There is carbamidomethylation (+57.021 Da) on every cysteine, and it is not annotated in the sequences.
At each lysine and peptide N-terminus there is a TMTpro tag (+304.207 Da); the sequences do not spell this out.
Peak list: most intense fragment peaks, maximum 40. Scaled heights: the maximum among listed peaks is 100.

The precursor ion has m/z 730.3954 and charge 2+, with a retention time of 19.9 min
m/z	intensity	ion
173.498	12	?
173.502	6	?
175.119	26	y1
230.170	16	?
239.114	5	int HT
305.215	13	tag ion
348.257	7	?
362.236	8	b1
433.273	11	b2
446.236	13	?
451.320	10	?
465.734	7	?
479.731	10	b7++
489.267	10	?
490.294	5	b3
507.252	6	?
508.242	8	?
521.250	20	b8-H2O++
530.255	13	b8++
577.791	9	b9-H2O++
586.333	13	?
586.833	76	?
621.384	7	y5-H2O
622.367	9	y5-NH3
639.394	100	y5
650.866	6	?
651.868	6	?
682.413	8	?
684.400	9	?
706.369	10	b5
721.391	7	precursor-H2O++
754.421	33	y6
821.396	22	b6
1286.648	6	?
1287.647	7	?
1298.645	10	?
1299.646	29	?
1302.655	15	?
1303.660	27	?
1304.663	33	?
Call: GAGTDDHTLIR - firm
Modifications: only the fixed ones
Molecular formula: C55[13C]7H103N17[15N]2O21
Cleavages seen: 8 of 10
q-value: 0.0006
Species: Rattus norvegicus
Residues whose order the peaks leave open: T4-D5

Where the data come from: The sample analysed here came from Rattus norvegicus. Sample details: material: whole brain. The proteins had been digested by trypsin. The fragmentation method was HCD, and the measurements were made on Orbitrap Fusion.